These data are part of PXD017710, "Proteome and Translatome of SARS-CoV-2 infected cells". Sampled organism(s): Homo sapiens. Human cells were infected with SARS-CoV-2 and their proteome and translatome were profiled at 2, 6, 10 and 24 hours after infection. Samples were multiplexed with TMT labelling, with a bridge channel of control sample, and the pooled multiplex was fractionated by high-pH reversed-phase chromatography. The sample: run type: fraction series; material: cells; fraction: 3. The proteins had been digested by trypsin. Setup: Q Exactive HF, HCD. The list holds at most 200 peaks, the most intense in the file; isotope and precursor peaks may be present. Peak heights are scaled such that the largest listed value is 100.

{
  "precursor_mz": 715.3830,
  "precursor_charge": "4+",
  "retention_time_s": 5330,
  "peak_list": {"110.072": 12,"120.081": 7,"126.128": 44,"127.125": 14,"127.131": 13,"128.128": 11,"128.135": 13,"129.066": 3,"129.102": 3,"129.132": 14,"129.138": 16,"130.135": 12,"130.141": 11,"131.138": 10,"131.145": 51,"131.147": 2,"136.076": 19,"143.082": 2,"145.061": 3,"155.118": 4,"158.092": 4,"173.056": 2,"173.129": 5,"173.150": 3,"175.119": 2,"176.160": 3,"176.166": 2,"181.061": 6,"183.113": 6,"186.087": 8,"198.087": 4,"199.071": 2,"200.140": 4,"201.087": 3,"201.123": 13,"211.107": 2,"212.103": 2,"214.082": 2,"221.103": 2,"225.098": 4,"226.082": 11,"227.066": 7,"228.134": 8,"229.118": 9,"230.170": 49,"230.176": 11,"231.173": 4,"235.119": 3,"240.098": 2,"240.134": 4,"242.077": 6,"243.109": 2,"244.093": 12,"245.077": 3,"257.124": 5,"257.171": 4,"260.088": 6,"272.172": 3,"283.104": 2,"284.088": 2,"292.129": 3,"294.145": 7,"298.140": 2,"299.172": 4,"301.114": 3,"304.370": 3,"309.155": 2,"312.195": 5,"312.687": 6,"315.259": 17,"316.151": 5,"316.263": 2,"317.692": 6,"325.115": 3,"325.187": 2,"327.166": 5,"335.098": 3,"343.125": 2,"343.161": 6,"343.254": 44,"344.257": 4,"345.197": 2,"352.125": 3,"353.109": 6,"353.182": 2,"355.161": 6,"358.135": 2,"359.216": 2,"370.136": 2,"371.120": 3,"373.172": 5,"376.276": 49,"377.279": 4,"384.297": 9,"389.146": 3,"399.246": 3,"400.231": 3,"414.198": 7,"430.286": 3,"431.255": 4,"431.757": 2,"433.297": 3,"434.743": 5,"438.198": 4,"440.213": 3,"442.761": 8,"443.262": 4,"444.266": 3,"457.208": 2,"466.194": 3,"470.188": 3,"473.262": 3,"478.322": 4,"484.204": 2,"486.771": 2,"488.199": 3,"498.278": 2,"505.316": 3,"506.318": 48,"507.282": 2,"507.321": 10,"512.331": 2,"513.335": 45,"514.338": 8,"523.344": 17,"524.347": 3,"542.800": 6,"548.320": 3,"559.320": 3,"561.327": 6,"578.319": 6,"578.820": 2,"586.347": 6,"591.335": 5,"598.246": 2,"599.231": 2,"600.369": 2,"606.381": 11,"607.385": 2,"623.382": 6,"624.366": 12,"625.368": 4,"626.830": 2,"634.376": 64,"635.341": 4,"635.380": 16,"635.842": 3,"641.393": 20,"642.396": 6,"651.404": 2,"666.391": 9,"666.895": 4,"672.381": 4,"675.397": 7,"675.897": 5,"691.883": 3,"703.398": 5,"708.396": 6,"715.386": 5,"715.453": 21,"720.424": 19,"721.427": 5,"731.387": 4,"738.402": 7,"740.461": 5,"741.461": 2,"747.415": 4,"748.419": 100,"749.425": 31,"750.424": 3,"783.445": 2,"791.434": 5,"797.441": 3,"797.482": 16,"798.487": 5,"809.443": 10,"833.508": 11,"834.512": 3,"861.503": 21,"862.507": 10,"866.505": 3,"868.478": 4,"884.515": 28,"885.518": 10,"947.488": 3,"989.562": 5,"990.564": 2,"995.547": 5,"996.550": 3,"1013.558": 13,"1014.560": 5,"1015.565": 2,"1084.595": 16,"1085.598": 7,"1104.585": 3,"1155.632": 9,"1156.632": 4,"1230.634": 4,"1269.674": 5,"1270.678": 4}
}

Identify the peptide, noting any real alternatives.
1. [TMT6plex]-IYQNIQDGSLDLNAAESGVQHK[TMT6plex] (confidence 0.99)

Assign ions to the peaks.
376.276 is y1; 513.335 is y2; 257.171 is y2++; 641.393 is y3; 740.461 is y4; 797.482 is y5; 399.246 is y5++; 884.515 is y6; 442.761 is y6++; 1013.558 is y7; 507.282 is y7++; 1084.595 is y8; 542.800 is y8++; 1155.632 is y9; 578.319 is y9++; 1269.674 is y10; 635.341 is y10++; 691.883 is y11++; 343.254 is b1; 506.318 is b2; 634.376 is b3; 748.419 is b4; 861.503 is b5; 989.562 is b6; 1104.585 is b7; 623.382 is y3-H2O; 624.366 is y3-NH3; 312.687 is y3-NH3++; 866.505 is y6-H2O; 995.547 is y7-H2O; 498.278 is y7-H2O++; 626.830 is y10-NH3++; 731.387 is b4-NH3; 1230.634 is b9-H2O; 315.259 is a1; 478.322 is a2; 606.381 is a3; 720.424 is a4; 833.508 is a5; 715.386 is precursor++++; 143.082 is internal AA; 145.061 is internal GS; 158.092 is internal NA-CO; 173.056 is internal DG; 173.129 is internal SL-CO; 183.113 is internal SL-H2O; 186.087 is internal NA; 200.140 is internal NI-CO; 201.087 is internal AE; 201.123 is internal SL; 228.134 is internal NI; 229.118 is internal LD; 242.077 is internal DGS-H2O; 243.109 is internal QN; 244.093 is internal QD; 257.124 is internal NAA; 260.088 is internal DGS; 292.129 is internal YQ; 298.140 is internal SLD-H2O; 299.172 is internal LNA; 301.114 is internal QDG; 316.151 is internal SLD; 343.161 is internal DLN; 373.172 is internal DGSL; 414.198 is internal IQDG; 110.072 is immonium H; 136.076 is immonium Y; 230.170 is intact tag; 126.128 is reporter; 127.125 is reporter; 127.131 is reporter; 128.128 is reporter; 128.135 is reporter; 129.132 is reporter; 129.138 is reporter; 130.135 is reporter; 130.141 is reporter; 131.138 is reporter; 131.145 is reporter; 131.147 is reporter; 231.173 is intact tag M+1; 316.263 is a1 M+1; 344.257 is b1 M+1; 377.279 is y1 M+1; 443.262 is y6++ M+1; 507.321 is b2 M+1; 514.338 is y2 M+1; 578.820 is y9++ M+1; 607.385 is a3 M+1; 625.368 is y3-NH3 M+1; 635.380 is b3 M+1; 635.842 is y10++ M+1; 642.396 is y3 M+1; 721.427 is a4 M+1; 741.461 is y4 M+1; 749.425 is b4 M+1; 750.424 is b4 M+2; 798.487 is y5 M+1; 834.512 is a5 M+1; 862.507 is b5 M+1; 885.518 is y6 M+1; 990.564 is b6 M+1; 996.550 is y7-H2O M+1; 1014.560 is y7 M+1; 1015.565 is y7 M+2; 1085.598 is y8 M+1; 1156.632 is y9 M+1; 1270.678 is y10 M+1

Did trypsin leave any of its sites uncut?
No, none.